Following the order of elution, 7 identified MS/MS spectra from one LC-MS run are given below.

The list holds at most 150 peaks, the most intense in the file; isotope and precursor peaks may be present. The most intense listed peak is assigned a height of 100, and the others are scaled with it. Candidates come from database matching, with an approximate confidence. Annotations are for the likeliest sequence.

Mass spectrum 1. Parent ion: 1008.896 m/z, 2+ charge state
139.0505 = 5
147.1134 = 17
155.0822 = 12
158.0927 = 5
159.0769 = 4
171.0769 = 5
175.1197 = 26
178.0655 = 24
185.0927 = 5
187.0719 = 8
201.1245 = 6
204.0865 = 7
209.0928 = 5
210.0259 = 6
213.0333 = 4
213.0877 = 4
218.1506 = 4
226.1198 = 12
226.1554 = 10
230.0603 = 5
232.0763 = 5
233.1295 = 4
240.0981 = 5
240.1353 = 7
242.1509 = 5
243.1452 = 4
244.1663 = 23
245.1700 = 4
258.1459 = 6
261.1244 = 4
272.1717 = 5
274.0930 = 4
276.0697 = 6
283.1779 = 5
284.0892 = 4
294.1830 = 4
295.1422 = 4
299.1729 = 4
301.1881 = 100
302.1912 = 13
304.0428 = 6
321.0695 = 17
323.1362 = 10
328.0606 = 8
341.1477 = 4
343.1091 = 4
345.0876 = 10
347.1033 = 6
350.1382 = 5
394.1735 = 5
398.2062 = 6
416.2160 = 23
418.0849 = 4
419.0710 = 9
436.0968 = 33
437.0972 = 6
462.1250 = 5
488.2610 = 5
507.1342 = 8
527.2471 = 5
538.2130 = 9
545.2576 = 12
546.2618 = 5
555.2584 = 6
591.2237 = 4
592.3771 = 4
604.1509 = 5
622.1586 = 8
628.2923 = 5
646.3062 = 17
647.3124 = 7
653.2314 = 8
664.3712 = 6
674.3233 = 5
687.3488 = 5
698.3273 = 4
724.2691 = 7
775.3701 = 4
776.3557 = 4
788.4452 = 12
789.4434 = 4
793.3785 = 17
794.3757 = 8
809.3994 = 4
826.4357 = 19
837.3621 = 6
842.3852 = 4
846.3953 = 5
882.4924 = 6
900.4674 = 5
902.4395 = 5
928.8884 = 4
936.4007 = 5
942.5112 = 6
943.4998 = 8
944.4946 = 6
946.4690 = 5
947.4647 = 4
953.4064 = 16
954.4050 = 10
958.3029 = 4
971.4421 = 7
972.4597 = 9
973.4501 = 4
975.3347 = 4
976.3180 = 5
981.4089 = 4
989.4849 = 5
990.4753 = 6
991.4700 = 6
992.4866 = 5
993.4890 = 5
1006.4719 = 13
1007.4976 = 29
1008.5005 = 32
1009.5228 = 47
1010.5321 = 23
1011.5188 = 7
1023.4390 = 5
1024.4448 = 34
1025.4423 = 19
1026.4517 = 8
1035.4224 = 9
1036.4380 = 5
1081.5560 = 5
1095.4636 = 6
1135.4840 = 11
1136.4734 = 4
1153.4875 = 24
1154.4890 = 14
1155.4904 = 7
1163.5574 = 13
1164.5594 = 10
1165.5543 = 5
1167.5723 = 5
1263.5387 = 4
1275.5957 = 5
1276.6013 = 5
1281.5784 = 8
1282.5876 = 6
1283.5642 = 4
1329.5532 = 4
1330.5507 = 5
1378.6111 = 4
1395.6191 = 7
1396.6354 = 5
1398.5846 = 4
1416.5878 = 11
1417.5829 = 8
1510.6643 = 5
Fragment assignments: y_1 +K 147.1134, y_2 +P 244.1663, y_3 +G 301.1881, y_4 +D 416.2160, y_5 +E 545.2576, y_6 +T 646.3062, y_7 +F 793.3785, y_8 +C[Carbamidomethyl] 953.4064, y_9 +A 1024.4448, y_10 +E 1153.4875, y_11 +K 1281.5784, y_12 +N 1395.6191, y_13 +D 1510.6643, b_2 +C[Carbamidomethyl]C[Carbamidomethyl] 321.0695, b_3 +D 436.0968, b_4 +A 507.1342, b_5 +D 622.1586, y_2-H2O 226.1554, y_3-H2O 283.1779, y_4-H2O 398.2062, y_5-H2O 527.2471, y_6-H2O 628.2923, y_7-H2O 775.3701, y_7-NH3 776.3557, y_10-H2O 1135.4840, y_12-NH3 1378.6111, b_3-H2O 418.0849, b_5-H2O 604.1509, b_8-H2O 975.3347, b_8-NH3 976.3180, internal GP 155.0822, internal DA-CO 159.0769, internal DA 187.0719, internal AC[Carbamidomethyl] 232.0763, internal KE-H2O 240.1353, internal NK 243.1452, internal KE 258.1459, internal C[Carbamidomethyl]DA 347.1033, y_2 isotope 245.1700, y_3 isotope 302.1912, b_3 isotope 437.0972, y_5 isotope 546.2618, y_6 isotope 647.3124, y_7 isotope 794.3757, y_8 isotope 954.4050, y_9 isotope 1025.4423, y_9 2nd isotope 1026.4517, y_10 isotope 1154.4890, y_10 2nd isotope 1155.4904, y_11 isotope 1282.5876
Potential peptides:
1) C[Carbamidomethyl]C[Carbamidomethyl]DADNKEAC[Carbamidomethyl]FTEDGPK	99%

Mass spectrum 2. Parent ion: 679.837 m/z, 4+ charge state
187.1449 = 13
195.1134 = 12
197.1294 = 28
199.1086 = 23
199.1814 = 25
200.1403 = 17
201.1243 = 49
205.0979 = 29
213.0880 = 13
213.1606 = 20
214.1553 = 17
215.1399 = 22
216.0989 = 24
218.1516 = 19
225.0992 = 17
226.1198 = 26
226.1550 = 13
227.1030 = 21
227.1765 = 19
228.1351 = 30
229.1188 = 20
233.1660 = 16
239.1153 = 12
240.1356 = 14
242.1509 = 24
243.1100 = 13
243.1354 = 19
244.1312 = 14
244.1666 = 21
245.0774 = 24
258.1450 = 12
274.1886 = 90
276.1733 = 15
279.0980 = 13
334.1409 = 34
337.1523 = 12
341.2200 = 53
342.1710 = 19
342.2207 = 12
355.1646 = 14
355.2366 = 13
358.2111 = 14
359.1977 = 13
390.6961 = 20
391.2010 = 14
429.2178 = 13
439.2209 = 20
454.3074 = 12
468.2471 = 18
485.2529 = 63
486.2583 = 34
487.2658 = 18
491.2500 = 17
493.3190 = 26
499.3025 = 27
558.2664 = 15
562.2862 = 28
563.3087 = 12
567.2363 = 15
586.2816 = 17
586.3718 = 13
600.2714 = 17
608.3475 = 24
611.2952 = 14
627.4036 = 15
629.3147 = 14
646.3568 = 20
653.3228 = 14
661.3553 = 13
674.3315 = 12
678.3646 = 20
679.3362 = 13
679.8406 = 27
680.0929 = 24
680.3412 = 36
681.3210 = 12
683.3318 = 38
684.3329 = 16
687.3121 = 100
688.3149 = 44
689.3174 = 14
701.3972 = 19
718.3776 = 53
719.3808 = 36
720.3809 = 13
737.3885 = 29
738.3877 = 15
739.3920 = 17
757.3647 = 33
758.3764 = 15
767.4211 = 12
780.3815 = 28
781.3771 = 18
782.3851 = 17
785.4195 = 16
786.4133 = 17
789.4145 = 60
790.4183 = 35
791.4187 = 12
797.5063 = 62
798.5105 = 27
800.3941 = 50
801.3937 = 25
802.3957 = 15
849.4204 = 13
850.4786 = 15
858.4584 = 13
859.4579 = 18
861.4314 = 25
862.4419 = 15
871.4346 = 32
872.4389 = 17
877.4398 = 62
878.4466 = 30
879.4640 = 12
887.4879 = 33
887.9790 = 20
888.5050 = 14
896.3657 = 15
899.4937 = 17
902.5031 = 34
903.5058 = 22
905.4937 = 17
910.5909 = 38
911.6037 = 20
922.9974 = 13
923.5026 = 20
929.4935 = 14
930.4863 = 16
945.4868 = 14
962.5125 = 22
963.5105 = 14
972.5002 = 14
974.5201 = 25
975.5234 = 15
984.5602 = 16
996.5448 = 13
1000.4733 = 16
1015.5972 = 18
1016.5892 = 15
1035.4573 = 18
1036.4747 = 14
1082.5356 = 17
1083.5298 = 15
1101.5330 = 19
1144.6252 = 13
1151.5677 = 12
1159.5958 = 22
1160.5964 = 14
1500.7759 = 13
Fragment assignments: y_2 +AK 218.1516, y_4 +FK 493.3190, y_5 +D 608.3475, y_6 +E 737.3885, y_7 +I 850.4786, y_10 +DAD 1151.5677, y_21+++ 849.4204, b_7 785.4195, y_2-H2O 200.1403, y_2-NH3 201.1243, precursor++++ 679.8406, precursor++++ isotope 680.0929, precursor++++ 2nd isotope 680.3412, y_6 isotope 738.3877
Potential peptides:
1) AVEDKIEWLESHQDADIEDFKAK	90%
Further peaks fit a co-eluting peptide: IVQLLAGVADQTK, charge 2, m/z 678.40; its peaks: b_2 213.1606, b_3 341.2200, b_4 454.3074, y_4 491.2500, y_5 562.2862, y_6 661.3553, y_7 718.3776, y_8 789.4145, y_9 902.5031, y_10 1015.5972

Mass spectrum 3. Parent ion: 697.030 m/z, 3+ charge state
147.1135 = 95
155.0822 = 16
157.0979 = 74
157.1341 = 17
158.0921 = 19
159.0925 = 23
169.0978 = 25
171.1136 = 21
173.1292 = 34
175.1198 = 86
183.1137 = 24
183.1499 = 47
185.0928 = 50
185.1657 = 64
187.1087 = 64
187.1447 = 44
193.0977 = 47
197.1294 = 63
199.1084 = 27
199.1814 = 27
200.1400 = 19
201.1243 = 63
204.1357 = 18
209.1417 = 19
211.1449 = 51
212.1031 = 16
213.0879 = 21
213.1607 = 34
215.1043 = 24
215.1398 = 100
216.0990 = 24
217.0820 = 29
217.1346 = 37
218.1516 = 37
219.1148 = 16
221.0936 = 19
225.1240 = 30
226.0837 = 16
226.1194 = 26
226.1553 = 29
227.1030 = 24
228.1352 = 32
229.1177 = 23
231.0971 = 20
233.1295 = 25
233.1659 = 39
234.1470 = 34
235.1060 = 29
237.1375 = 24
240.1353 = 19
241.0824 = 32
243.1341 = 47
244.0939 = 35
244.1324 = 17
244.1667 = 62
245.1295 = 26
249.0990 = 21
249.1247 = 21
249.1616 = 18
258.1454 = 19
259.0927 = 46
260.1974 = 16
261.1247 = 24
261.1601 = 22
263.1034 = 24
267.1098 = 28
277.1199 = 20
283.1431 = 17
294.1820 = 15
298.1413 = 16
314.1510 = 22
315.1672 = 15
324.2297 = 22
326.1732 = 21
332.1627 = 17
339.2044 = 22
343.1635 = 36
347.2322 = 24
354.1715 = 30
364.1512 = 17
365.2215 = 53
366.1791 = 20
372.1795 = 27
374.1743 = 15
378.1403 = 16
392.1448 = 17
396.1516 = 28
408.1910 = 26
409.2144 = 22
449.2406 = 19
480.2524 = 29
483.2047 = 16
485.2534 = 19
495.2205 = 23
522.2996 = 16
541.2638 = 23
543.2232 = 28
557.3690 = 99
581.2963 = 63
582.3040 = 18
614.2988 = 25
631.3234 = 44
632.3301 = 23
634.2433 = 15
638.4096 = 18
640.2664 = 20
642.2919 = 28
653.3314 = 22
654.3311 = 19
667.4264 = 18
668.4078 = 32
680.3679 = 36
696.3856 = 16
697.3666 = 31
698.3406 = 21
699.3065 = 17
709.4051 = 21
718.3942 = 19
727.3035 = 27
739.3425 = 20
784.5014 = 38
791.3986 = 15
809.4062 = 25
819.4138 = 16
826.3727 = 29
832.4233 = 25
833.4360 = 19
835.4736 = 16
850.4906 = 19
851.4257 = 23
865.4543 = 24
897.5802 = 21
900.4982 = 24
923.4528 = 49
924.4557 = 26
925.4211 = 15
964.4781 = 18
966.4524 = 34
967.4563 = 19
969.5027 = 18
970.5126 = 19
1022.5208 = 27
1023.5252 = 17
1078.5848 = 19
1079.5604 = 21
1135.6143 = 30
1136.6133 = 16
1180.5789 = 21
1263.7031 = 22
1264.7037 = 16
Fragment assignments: y_1 +K 147.1135, y_2 +A 218.1516, y_3 +F 365.2215, y_3++ 183.1137, y_4 +D 480.2524, y_5 +T 581.2963, y_6 +V 680.3679, y_7 +E 809.4062, y_8 +N 923.4528, y_9 +V 1022.5208, y_10 +L 1135.6143, y_11 +K 1263.7031, b_2 +SP 185.0928, b_3 +F 332.1627, b_6 +EEH 727.3035, b_7 +V 826.3727, y_2-H2O 200.1400, y_2-NH3 201.1243, y_7-H2O 791.3986, b_3-H2O 314.1510, a_2 157.0979, internal VNE 343.1635, internal TDF 364.1512, internal EHV 366.1791, internal PFE 374.1743, internal EEH-H2O 378.1403, internal EEH 396.1516, internal EEHV 495.2205, internal FEEH 543.2232, internal PFEEHV 739.3425, y_5 isotope 582.3040, y_8 isotope 924.4557, y_9 isotope 1023.5252, y_10 isotope 1136.6133, y_11 isotope 1264.7037
Potential peptides:
1) SPFEEHVKLVNEVTDFAK	99%

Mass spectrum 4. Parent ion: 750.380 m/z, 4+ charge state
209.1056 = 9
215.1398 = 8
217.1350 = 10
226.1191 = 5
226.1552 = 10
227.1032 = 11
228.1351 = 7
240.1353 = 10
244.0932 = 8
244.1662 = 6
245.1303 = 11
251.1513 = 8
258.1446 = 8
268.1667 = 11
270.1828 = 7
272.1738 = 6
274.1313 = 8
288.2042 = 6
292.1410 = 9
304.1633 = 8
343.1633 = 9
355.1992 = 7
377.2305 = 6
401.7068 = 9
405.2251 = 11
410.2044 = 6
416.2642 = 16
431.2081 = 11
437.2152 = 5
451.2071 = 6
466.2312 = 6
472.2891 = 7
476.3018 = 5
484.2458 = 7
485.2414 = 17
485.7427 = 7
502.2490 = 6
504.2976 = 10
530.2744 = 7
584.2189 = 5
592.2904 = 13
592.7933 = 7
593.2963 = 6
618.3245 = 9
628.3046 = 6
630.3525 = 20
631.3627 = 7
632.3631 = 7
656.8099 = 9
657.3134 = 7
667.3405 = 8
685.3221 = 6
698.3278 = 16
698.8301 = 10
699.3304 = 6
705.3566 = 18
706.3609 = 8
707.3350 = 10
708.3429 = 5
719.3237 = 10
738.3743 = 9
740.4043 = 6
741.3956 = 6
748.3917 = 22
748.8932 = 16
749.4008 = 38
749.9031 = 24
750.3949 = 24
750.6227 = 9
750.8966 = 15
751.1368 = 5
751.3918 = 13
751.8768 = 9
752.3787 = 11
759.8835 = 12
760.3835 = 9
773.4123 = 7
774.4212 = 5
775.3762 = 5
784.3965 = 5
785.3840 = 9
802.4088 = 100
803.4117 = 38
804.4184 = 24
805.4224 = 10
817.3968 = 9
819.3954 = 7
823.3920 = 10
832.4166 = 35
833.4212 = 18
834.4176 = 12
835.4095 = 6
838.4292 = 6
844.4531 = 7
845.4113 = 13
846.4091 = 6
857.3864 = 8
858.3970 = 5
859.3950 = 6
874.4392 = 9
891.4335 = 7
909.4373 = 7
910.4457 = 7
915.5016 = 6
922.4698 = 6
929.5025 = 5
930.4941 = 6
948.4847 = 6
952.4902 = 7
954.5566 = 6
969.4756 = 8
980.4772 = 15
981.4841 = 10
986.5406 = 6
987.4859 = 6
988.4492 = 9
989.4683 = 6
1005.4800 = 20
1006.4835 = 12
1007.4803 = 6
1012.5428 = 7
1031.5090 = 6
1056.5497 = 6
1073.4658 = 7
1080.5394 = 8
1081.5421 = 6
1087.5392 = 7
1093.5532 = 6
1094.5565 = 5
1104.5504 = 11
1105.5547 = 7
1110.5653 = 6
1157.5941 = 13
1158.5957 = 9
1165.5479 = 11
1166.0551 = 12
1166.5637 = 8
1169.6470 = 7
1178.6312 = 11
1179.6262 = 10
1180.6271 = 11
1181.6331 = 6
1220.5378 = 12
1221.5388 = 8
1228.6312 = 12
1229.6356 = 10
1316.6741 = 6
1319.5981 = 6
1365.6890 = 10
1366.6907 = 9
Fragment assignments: y_2 +IR 288.2042, y_3 +Q 416.2642, y_5 +SD 618.3245, y_6 +S 705.3566, y_7 +P 802.4088, y_7++ 401.7068, y_8 +I 915.5016, y_9 +A 986.5406, y_11 +GN 1157.5941, y_12 +A 1228.6312, y_13 +H 1365.6890, y_23+++ 832.4166, b_3 +GPH 292.1410, b_4 +L 405.2251, b_5 +V 504.2976, b_6 +Q 632.3631, b_9 +SDG 891.4335, b_10 +N 1005.4800, b_11 +V 1104.5504, y_7-H2O 784.3965, y_7-NH3 785.3840, b_3-H2O 274.1313, b_8-NH3 817.3968, b_9-H2O++ 437.2152, b_10-NH3 988.4492, b_12-H2O++ 592.2904, a_4 377.2305, a_5 476.3018, internal PFW 431.2081, internal VPFW 530.2744, internal PFWVH 667.3405, internal PFWVHA 738.3743, b_12-H2O++ isotope 592.7933, b_12-H2O++ 2nd isotope 593.2963, y_6 isotope 706.3609, y_7 isotope 803.4117, y_7 2nd isotope 804.4184, y_7 3rd isotope 805.4224, b_10 isotope 1006.4835, b_10 2nd isotope 1007.4803, b_11 isotope 1105.5547, y_11 isotope 1158.5957, y_12 isotope 1229.6356, y_13 isotope 1366.6907
Potential peptides:
1) GPHLVQSDGNVPFWVHAGNAIPSSDQIR	99%

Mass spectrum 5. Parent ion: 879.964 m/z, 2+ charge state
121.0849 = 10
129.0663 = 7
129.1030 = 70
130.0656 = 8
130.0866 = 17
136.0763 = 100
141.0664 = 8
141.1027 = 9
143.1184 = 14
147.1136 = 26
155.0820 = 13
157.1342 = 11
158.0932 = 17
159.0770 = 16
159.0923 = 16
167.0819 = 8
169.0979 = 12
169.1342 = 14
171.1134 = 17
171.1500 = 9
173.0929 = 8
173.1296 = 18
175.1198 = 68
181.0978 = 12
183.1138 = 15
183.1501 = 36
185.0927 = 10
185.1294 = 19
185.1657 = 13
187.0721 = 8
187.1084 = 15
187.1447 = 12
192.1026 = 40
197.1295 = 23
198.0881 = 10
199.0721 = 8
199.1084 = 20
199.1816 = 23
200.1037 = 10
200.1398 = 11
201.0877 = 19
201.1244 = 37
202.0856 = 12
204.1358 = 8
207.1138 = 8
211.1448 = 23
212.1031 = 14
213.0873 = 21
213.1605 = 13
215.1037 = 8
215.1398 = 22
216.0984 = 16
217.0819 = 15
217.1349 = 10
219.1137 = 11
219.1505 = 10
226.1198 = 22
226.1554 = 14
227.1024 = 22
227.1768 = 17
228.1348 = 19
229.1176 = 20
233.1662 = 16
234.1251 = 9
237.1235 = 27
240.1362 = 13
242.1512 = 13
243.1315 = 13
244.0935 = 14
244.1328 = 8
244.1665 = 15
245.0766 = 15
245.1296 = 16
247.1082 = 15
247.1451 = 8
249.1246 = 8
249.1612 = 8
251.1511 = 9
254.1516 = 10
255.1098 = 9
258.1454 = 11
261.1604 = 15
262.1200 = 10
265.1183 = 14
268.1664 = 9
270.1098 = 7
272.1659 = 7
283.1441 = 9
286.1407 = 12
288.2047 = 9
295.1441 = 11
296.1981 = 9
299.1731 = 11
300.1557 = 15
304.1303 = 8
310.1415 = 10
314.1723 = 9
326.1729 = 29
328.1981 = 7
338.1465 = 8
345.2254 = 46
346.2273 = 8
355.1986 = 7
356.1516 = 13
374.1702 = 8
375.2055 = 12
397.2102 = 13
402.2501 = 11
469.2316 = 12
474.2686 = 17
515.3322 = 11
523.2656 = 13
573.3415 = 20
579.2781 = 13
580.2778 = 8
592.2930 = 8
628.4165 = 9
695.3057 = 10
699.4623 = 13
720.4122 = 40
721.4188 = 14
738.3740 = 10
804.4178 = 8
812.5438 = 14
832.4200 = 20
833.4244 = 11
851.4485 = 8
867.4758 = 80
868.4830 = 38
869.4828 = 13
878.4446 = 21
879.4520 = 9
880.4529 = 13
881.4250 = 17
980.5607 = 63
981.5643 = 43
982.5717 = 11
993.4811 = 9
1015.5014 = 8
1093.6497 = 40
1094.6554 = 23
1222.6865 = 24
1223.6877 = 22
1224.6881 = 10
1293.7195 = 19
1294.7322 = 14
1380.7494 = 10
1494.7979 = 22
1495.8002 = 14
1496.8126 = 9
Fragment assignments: y_1 +R 175.1198, y_2 +L 288.2047, y_3 +G 345.2254, y_4 +E 474.2686, y_5 +V 573.3415, y_6 +F 720.4122, y_7 +F 867.4758, y_8 +L 980.5607, y_9 +L 1093.6497, y_10 +E 1222.6865, y_11 +A 1293.7195, y_12 +S 1380.7494, y_14 +GG 1494.7979, b_2 +YT 265.1183, y_1-NH3 158.0932, y_3-NH3 328.1981, b_2-H2O 247.1082, b_3-H2O 304.1303, a_2 237.1235, internal TGG-H2O 198.0881, internal TGG 216.0984, internal VEG 286.1407, internal EGL 300.1557, internal AEL 314.1723, Y immonium 136.0763, y_3 isotope 346.2273, y_6 isotope 721.4188, y_7 isotope 868.4830, y_7 2nd isotope 869.4828, y_8 isotope 981.5643, y_8 2nd isotope 982.5717, y_9 isotope 1094.6554, y_10 isotope 1223.6877, y_10 2nd isotope 1224.6881, y_11 isotope 1294.7322, y_14 isotope 1495.8002, y_14 2nd isotope 1496.8126
Potential peptides:
1) YTGGSAELLFFVEGLR	99%

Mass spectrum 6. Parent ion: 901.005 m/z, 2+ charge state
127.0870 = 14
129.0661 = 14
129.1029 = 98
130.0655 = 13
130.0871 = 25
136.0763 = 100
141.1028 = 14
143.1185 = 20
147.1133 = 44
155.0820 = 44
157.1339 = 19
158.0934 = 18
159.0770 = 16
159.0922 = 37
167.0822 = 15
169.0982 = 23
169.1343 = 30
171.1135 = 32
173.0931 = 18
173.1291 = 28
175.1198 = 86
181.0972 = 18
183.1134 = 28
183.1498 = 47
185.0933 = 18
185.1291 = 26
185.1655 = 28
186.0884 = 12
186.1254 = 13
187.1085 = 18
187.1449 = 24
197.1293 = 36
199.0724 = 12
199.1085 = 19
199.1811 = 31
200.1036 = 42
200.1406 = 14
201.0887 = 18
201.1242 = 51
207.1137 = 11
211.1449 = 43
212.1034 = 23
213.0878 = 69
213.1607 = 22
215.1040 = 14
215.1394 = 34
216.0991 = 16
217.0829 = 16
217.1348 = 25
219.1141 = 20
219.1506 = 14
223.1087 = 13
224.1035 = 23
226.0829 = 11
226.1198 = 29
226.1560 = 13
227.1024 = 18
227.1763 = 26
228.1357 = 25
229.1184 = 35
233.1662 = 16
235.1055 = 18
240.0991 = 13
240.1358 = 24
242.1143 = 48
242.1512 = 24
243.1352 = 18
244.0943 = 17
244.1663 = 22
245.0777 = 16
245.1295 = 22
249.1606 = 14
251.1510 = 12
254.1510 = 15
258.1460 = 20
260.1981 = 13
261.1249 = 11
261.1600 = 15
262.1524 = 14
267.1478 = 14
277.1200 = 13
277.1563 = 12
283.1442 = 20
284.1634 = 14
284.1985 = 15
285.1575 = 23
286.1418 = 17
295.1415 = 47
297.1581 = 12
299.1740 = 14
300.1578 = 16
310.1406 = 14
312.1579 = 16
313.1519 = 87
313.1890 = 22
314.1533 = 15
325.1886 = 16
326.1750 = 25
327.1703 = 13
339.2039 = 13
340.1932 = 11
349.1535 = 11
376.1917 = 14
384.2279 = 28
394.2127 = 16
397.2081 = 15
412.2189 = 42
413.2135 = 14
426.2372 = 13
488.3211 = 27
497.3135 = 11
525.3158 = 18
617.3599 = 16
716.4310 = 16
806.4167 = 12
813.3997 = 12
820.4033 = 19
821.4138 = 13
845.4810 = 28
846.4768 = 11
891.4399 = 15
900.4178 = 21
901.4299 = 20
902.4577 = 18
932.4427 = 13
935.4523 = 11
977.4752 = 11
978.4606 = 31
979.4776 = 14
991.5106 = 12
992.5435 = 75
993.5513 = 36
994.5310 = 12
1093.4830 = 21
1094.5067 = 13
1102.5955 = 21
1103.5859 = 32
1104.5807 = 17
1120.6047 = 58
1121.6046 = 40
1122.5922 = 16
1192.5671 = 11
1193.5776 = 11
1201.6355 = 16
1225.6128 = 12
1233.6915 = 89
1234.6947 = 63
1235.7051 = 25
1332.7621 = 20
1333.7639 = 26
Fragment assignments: y_1 +R 175.1198, y_2 +S 262.1524, y_4 +LL 488.3211, y_5 +E 617.3599, y_6 +V 716.4310, y_7 +E 845.4810, y_8 +F 992.5435, y_9 +Q 1120.6047, y_10 +L 1233.6915, y_11 +V 1332.7621, b_3 +GVP 254.1510, y_1-NH3 158.0934, y_2-NH3 245.1295, y_9-H2O 1102.5955, y_9-NH3 1103.5859, a_2 129.1029, a_3 226.1560, internal GSA 216.0991, internal PGS-H2O 224.1035, internal SAV-H2O 240.1358, internal PGS 242.1143, internal SAV 258.1460, internal AVL 284.1985, internal PGSA 313.1519, internal PGSAV 412.2189, internal PGSA isotope 314.1533, y_7 isotope 846.4768, y_8 isotope 993.5513, y_9-NH3 isotope 1104.5807, y_9 isotope 1121.6046, y_10 isotope 1234.6947, y_10 2nd isotope 1235.7051, y_11 isotope 1333.7639
Potential peptides:
1) GVPGSAVLQFEVELLSR	98%

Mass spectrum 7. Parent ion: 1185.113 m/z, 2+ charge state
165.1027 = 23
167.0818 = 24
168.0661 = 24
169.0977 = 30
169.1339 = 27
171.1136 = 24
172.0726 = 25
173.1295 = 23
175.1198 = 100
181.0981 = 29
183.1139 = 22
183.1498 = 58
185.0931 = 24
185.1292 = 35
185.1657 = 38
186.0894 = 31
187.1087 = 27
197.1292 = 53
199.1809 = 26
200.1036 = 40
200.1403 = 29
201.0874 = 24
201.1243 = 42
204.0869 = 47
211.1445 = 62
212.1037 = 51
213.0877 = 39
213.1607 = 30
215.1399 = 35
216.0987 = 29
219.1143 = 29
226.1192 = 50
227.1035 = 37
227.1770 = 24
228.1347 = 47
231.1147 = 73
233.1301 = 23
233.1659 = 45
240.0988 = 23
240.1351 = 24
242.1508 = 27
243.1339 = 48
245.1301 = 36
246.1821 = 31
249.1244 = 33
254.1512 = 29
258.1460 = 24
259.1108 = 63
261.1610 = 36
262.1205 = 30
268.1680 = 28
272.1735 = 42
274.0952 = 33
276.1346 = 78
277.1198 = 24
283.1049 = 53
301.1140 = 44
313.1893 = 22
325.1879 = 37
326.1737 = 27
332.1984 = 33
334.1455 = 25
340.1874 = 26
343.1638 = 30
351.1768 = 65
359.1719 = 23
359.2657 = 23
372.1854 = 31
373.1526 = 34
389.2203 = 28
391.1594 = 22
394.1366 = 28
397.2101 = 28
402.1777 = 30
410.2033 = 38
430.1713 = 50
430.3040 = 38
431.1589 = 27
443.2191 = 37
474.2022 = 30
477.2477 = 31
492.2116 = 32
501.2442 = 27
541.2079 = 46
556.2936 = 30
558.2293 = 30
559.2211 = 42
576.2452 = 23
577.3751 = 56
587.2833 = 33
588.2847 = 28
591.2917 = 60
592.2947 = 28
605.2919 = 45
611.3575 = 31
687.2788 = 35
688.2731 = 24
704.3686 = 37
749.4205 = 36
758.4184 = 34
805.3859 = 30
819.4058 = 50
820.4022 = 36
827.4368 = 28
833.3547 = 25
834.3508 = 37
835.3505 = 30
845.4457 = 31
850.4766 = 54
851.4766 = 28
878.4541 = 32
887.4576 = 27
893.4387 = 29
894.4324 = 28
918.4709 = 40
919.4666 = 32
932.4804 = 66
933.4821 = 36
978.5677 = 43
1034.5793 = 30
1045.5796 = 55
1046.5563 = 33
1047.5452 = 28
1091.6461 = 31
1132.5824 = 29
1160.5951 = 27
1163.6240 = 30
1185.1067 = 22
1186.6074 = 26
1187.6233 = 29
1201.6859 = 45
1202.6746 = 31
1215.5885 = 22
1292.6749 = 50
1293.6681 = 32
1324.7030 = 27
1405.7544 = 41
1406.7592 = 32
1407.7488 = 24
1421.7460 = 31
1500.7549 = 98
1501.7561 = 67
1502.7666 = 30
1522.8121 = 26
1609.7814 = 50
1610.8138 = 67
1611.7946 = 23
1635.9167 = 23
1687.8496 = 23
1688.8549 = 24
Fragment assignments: y_2 +VK 246.1821, y_3 +L 359.2657, y_4 +A 430.3040, y_5 +F 577.3751, y_7 +GD 749.4205, y_8 +T 850.4766, y_10 +AI 1034.5793, y_11 +E 1163.6240, y_12 +E 1292.6749, y_13 +L 1405.7544, b_2 +EF 277.1198, b_3 +N 391.1594, b_5 +GQ 576.2452, b_2-H2O 259.1108, b_3-H2O 373.1526, b_4-H2O 430.1713, b_4-NH3 431.1589, b_5-H2O 558.2293, b_5-NH3 559.2211, b_6-NH3 687.2788, b_7-H2O 833.3547, b_7-NH3 834.3508, a_2 249.1244, precursor++ 1185.1067, b_7-NH3 isotope 835.3505, y_8 isotope 851.4766, y_12 isotope 1293.6681, y_13 isotope 1406.7592
Potential peptides:
1) EFNGQQFILEEAITGDFALVK	90%

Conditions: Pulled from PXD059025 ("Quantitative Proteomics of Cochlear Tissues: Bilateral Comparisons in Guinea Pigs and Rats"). Species listed for the study: Rattus norvegicus and Cavia porcellus. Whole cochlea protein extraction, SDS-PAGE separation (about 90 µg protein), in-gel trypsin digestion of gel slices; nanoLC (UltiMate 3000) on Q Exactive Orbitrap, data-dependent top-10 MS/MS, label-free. Experimental condition: run type: fraction series; material: cochlea (whole tissue); health: healthy; extract: SDS-PAGE in-gel trypsin digest; fraction: gel slice 4. Proteins were subjected to digestion with trypsin. Instrument = Q Exactive; fragmentation = HCD.